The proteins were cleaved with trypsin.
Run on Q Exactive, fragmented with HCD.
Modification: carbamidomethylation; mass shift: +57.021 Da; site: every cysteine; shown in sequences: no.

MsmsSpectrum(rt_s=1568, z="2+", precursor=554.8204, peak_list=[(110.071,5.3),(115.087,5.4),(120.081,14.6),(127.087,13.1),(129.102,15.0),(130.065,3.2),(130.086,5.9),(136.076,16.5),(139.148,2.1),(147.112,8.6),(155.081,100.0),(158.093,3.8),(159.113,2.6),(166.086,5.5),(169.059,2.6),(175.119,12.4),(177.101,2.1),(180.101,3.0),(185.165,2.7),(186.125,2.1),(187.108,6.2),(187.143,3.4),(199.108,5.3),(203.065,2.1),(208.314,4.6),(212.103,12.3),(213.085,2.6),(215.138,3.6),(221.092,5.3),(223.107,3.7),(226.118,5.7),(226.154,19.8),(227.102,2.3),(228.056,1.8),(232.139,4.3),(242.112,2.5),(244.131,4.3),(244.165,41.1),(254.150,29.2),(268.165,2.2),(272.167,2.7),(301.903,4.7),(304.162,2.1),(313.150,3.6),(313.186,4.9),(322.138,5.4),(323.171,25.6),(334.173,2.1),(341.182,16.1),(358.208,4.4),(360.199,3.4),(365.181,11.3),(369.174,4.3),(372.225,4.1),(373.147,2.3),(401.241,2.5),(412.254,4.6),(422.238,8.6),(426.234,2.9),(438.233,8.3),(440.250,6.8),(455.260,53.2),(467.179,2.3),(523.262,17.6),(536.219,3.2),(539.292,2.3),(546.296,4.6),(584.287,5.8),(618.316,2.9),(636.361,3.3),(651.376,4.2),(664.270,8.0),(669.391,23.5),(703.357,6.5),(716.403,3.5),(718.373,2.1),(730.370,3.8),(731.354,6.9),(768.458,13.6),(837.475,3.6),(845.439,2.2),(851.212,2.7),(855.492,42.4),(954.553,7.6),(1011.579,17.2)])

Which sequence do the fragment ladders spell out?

The precursor has m/z 554.8204 and charge 2+, which gives a neutral mass of 1107.626 Da.

Take water plus a proton (19.018) as the start and read the y series from the C-terminus:
y1 147.112: +128.094 = K
y2 244.165: +97.053 = P
y3 358.208: +114.043 = N
y4 455.260: +97.052 = P
y6 669.391: +214.131 = possibly L/I + T (order not shown)
y7 768.458: +99.067 = V
y8 855.492: +87.034 = S
y9 954.553: +99.061 = V
y10 1011.579: +57.026 = G
Step from the final y ion to the whole peptide (MH+): 97.05 = P

From the N-terminus, the b series, with one proton (1.007) as its origin:
b2 155.081: +154.074 = possibly G + P (order not shown)
b3 254.150: +99.069 = V
b4 341.182: +87.032 = S
b5 440.250: +99.068 = V

These singly charged ions give only part of the sequence: PGVSV<gap 214.131>PNPK.

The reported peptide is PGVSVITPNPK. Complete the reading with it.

IT accounts for the 214.131 gap (calc. 214.132).
Whole peptide: calculated 1107.629 Da, measured 1107.626.

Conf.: 99%
Assigned peaks:
147.112	y1
244.165	y2
358.208	y3
455.260	y4
669.391	y6
768.458	y7
855.492	y8
954.553	y9
1011.579	y10
155.081	b2
254.150	b3
341.182	b4
440.250	b5
129.102	y1-H2O
130.086	y1-NH3
438.233	y4-NH3
651.376	y6-H2O
837.475	y8-H2O
323.171	b4-H2O
422.238	b5-H2O
127.087	a2
226.154	a3
313.186	a4
412.254	a5
159.113	internal VS-CO
187.108	internal VS
187.143	internal IT-CO
199.108	internal TP
212.103	internal PN
215.138	internal IT
226.118	internal GVS-H2O
244.131	internal GVS
313.150	internal TPN
401.241	internal SVIT
426.234	internal ITPN